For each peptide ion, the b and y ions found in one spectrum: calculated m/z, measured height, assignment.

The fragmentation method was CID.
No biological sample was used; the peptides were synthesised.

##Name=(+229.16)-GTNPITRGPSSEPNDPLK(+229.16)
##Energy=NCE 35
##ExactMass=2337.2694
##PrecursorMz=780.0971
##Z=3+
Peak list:
* m/z=376.276, I=11 (y1)
* m/z=388.239, I=1 (b2)
* m/z=456.771, I=2 (y6++)
* m/z=485.288, I=3 (b7++)
* m/z=489.360, I=2 (y2)
* m/z=502.282, I=5 (b3)
* m/z=513.798, I=1 (b8++)
* m/z=586.413, I=77 (y3)
* m/z=599.335, I=1 (b4)
* m/z=605.841, I=2 (b10++)
* m/z=649.357, I=2 (b11++)
* m/z=685.362, I=1 (y11++)
* m/z=701.440, I=2 (y4)
* m/z=712.419, I=3 (b5)
* m/z=713.878, I=30 (b12++)
* m/z=762.404, I=5 (b13++)
* m/z=763.412, I=4 (y12++)
* m/z=813.467, I=3 (b6)
* m/z=819.426, I=3 (b14++)
* m/z=876.939, I=100 (b15++)
* m/z=912.535, I=11 (y6)
* m/z=919.004, I=3 (y15++)
* m/z=925.466, I=2 (b16++)
* m/z=969.568, I=1 (b7)
* m/z=982.008, I=5 (b17++)
* m/z=1026.589, I=2 (b8)
* m/z=1041.578, I=1 (y7)
* m/z=1369.716, I=1 (y11)
* m/z=1426.749, I=2 (b12)
* m/z=1752.871, I=2 (b15)

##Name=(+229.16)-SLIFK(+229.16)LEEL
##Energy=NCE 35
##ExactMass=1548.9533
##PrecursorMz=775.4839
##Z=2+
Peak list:
* m/z=317.202, I=8 (b1)
* m/z=430.286, I=18 (b2)
* m/z=430.768, I=2 (y5++)
* m/z=503.271, I=1 (y4)
* m/z=524.352, I=22 (b5++)
* m/z=543.370, I=22 (b3)
* m/z=580.894, I=32 (b6++)
* m/z=617.386, I=1 (y8++)
* m/z=645.415, I=100 (b7++)
* m/z=690.439, I=11 (b4)
* m/z=709.937, I=94 (b8++)
* m/z=860.529, I=11 (y5)
* m/z=1007.597, I=30 (y6)
* m/z=1047.697, I=2 (b5)
* m/z=1120.682, I=14 (y7)
* m/z=1233.766, I=7 (y8)

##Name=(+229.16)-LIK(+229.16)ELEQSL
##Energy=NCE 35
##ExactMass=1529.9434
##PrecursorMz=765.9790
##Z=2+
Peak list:
* m/z=343.254, I=9 (b1)
* m/z=456.338, I=8 (b2)
* m/z=471.823, I=29 (b4++)
* m/z=528.365, I=24 (b5++)
* m/z=592.886, I=80 (b6++)
* m/z=656.916, I=100 (b7++)
* m/z=700.432, I=76 (b8++)
* m/z=813.596, I=5 (b3)
* m/z=942.639, I=5 (b4)
* m/z=1055.723, I=8 (b5)
* m/z=1075.620, I=12 (y7)
* m/z=1184.766, I=12 (b6)
* m/z=1188.704, I=12 (y8)
* m/z=1312.824, I=1 (b7)

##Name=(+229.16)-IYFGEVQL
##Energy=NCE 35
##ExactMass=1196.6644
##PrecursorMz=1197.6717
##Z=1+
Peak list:
* m/z=343.254, I=4 (b1)
* m/z=506.318, I=19 (b2)
* m/z=653.386, I=20 (b3)
* m/z=692.361, I=1 (y6)
* m/z=710.407, I=12 (b4)
* m/z=839.450, I=98 (b5)
* m/z=855.425, I=8 (y7)
* m/z=938.518, I=100 (b6)
* m/z=1066.577, I=97 (b7)

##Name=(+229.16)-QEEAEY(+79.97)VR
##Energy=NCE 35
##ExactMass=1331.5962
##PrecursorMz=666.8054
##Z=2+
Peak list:
* m/z=274.187, I=6 (y2)
* m/z=358.229, I=42 (b1)
* m/z=359.152, I=6 (y5++)
* m/z=487.271, I=63 (b2)
* m/z=488.195, I=16 (y7++)
* m/z=517.217, I=51 (y3)
* m/z=616.314, I=87 (b3)
* m/z=646.260, I=13 (y4)
* m/z=687.351, I=32 (b4)
* m/z=717.297, I=77 (y5)
* m/z=816.394, I=100 (b5)
* m/z=846.339, I=14 (y6)
* m/z=975.382, I=16 (y7)
* m/z=1059.423, I=46 (b6)
* m/z=1158.492, I=55 (b7)

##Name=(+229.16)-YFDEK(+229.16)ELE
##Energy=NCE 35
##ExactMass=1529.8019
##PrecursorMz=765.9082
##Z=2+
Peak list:
* m/z=393.234, I=11 (b1)
* m/z=540.302, I=8 (b2)
* m/z=571.318, I=16 (b5++)
* m/z=635.840, I=100 (b6++)
* m/z=655.329, I=83 (b3)
* m/z=692.382, I=66 (b7++)
* m/z=747.445, I=16 (y4)
* m/z=784.371, I=10 (b4)
* m/z=876.488, I=65 (y5)
* m/z=991.515, I=11 (y6)
* m/z=1138.583, I=17 (y7)

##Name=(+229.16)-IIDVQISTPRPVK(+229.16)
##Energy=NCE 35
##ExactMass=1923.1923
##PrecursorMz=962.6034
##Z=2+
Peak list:
* m/z=343.254, I=18 (b1)
* m/z=376.276, I=44 (y1)
* m/z=456.338, I=20 (b2)
* m/z=463.803, I=2 (y6++)
* m/z=475.344, I=2 (y2)
* m/z=507.319, I=3 (y7++)
* m/z=571.365, I=100 (b3)
* m/z=572.397, I=33 (y3)
* m/z=627.890, I=4 (y9++)
* m/z=670.434, I=23 (b4)
* m/z=676.909, I=6 (b10++)
* m/z=677.424, I=77 (y10++)
* m/z=725.435, I=12 (b11++)
* m/z=728.498, I=4 (y4)
* m/z=734.938, I=11 (y11++)
* m/z=774.969, I=14 (b12++)
* m/z=791.480, I=8 (y12++)
* m/z=798.492, I=53 (b5)
* m/z=825.551, I=45 (y5)
* m/z=911.576, I=74 (b6)
* m/z=926.598, I=48 (y6)
* m/z=998.608, I=15 (b7)
* m/z=1013.630, I=56 (y7)
* m/z=1099.656, I=10 (b8)
* m/z=1126.715, I=34 (y8)
* m/z=1196.709, I=4 (b9)
* m/z=1254.773, I=45 (y9)
* m/z=1352.810, I=15 (b10)
* m/z=1353.842, I=88 (y10)
* m/z=1449.863, I=3 (b11)
* m/z=1468.869, I=38 (y11)
* m/z=1548.931, I=21 (b12)
* m/z=1581.953, I=33 (y12)

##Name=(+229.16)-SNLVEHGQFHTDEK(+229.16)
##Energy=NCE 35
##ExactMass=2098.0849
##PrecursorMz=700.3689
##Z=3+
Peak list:
* m/z=310.676, I=3 (y3++)
* m/z=317.202, I=3 (b1)
* m/z=361.200, I=3 (y4++)
* m/z=376.276, I=62 (y1)
* m/z=429.730, I=12 (y5++)
* m/z=431.245, I=12 (b2)
* m/z=455.253, I=18 (b6++)
* m/z=483.764, I=24 (b7++)
* m/z=503.264, I=12 (y6++)
* m/z=505.318, I=71 (y2)
* m/z=544.329, I=26 (b3)
* m/z=547.793, I=65 (b8++)
* m/z=567.293, I=12 (y7++)
* m/z=595.804, I=50 (y8++)
* m/z=620.345, I=53 (y3)
* m/z=621.327, I=85 (b9++)
* m/z=643.398, I=56 (b4)
* m/z=664.333, I=94 (y9++)
* m/z=689.857, I=21 (b10++)
* m/z=721.393, I=74 (y4)
* m/z=728.855, I=9 (y10++)
* m/z=740.381, I=18 (b11++)
* m/z=772.440, I=76 (b5)
* m/z=778.389, I=9 (y11++)
* m/z=797.894, I=100 (b12++)
* m/z=834.931, I=9 (y12++)
* m/z=858.452, I=62 (y5)
* m/z=862.416, I=26 (b13++)
* m/z=891.952, I=12 (y13++)
* m/z=909.499, I=32 (b6)
* m/z=966.521, I=9 (b7)
* m/z=1005.520, I=24 (y6)
* m/z=1094.579, I=18 (b8)
* m/z=1190.600, I=6 (y8)
* m/z=1241.648, I=32 (b9)

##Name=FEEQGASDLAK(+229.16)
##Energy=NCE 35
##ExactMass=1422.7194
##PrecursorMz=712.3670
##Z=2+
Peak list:
* m/z=277.118, I=12 (b2)
* m/z=376.276, I=100 (y1)
* m/z=406.161, I=13 (b3)
* m/z=417.250, I=3 (y6++)
* m/z=445.761, I=4 (y7++)
* m/z=447.313, I=94 (y2)
* m/z=509.790, I=17 (y8++)
* m/z=534.219, I=29 (b4)
* m/z=560.397, I=44 (y3)
* m/z=574.311, I=36 (y9++)
* m/z=591.241, I=13 (b5)
* m/z=638.833, I=10 (y10++)
* m/z=662.278, I=52 (b6)
* m/z=675.424, I=54 (y4)
* m/z=749.310, I=17 (b7)
* m/z=762.456, I=87 (y5)
* m/z=833.493, I=22 (y6)
* m/z=864.337, I=22 (b8)
* m/z=890.514, I=60 (y7)
* m/z=977.421, I=45 (b9)
* m/z=1018.573, I=15 (y8)
* m/z=1048.458, I=48 (b10)
* m/z=1147.616, I=4 (y9)

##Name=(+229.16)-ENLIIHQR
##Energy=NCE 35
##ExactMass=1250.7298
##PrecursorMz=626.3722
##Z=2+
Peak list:
* m/z=303.178, I=8 (y2)
* m/z=359.213, I=31 (b1)
* m/z=390.248, I=2 (y6++)
* m/z=440.236, I=30 (y3)
* m/z=447.269, I=10 (y7++)
* m/z=473.256, I=21 (b2)
* m/z=475.287, I=38 (b6++)
* m/z=539.316, I=49 (b7++)
* m/z=553.320, I=44 (y4)
* m/z=586.340, I=56 (b3)
* m/z=666.405, I=36 (y5)
* m/z=699.424, I=89 (b4)
* m/z=779.489, I=21 (y6)
* m/z=812.508, I=100 (b5)
* m/z=893.532, I=50 (y7)
* m/z=949.567, I=40 (b6)
* m/z=1077.625, I=37 (b7)